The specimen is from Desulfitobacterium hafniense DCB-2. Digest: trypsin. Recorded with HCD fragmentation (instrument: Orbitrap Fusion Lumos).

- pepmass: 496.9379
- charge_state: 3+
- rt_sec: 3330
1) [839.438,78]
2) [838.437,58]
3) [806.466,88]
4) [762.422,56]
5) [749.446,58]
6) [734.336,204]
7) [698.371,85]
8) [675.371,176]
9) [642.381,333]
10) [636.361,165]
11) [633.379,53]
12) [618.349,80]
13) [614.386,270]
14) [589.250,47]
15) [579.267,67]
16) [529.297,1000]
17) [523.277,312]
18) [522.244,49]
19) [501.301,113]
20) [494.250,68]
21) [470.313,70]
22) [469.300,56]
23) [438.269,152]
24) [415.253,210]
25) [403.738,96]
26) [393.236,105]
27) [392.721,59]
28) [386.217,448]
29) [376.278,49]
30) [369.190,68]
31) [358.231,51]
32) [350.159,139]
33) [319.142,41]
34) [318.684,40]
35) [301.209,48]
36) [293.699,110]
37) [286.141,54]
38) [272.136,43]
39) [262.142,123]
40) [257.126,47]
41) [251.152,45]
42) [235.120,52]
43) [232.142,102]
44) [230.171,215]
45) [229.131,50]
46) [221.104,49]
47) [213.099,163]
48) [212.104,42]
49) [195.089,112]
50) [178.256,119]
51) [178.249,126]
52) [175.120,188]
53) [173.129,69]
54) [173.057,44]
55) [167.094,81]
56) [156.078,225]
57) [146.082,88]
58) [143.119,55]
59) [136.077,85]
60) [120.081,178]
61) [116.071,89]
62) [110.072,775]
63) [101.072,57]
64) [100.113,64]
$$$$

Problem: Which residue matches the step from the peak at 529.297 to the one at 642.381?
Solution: A residue mass of 113.084, that of leucine or isoleucine (L/I), matches the observed gap of 113.084.

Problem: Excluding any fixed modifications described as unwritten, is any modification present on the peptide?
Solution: Yes. The peptide carries the following: a TMT 6/10/11-plex tag on the N-terminus.

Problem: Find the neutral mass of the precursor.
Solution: With 1.00728 as the proton mass, (m/z − 1.00728) × 3 = 1487.792 Da.

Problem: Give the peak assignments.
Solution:
156.078,y1
213.099,y2
350.159,y3
734.336,y7
358.231,b2
415.253,b3
529.297,b4
642.381,b5
195.089,y2-H2O
589.250,y5-NH3
501.301,a4
614.386,a5
257.126,GAQ internal
101.072,imm. Q
110.072,imm. H
230.171,cleaved tag

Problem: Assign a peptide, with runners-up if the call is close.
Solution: [TMT6plex]-GAGNLIGAQQHGH
Match confidence: high, 99%

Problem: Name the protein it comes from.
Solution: Transcription-repair-coupling factor (mfd, B8FZB7), residues 1001 to 1013.

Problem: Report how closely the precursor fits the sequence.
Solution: Expected m/z 496.9338; deviation +8.2 ppm.